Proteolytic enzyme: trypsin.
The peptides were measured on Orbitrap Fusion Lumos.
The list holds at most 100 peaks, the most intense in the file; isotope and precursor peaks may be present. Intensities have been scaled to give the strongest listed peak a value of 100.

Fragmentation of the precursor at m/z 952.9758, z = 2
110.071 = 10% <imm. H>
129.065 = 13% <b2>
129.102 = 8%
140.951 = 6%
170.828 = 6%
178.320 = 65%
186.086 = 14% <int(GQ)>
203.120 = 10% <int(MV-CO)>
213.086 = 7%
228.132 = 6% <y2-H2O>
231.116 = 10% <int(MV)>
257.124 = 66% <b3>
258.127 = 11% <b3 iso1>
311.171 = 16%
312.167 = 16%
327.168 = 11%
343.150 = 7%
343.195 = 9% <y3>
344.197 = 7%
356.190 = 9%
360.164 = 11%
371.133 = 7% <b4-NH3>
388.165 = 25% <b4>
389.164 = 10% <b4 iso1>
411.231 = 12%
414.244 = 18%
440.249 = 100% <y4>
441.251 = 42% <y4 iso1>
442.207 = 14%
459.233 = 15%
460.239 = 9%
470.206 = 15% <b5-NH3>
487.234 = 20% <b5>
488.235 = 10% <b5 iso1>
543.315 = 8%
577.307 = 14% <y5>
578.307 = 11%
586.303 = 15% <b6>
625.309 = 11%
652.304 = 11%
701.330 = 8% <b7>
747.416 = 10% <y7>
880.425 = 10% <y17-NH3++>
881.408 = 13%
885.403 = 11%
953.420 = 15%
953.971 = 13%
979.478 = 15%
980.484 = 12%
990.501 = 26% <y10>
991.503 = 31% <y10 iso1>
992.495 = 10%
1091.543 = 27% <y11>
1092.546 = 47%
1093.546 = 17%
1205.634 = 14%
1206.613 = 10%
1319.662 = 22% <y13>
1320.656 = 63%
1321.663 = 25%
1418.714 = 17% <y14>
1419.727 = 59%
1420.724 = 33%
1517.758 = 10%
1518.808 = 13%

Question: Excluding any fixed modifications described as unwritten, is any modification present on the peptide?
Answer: No, there is none to report.

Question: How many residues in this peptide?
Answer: 19 residues long.

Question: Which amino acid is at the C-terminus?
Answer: Leucine or isoleucine (L/I)

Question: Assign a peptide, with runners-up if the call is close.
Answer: AGQMVVDITGGEGIHPPNL (prob. 0.99)

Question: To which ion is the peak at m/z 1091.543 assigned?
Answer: m/z 1091.543 = y11; the last 11 residues (TGGEGIHPPNL), charge 1+.

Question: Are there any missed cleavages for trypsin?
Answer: None present.

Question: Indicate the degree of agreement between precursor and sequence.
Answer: theoretical_mz=952.9804; error=-4.8 ppm.

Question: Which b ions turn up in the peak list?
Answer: b2, b3, b4, b5, b6 and b7.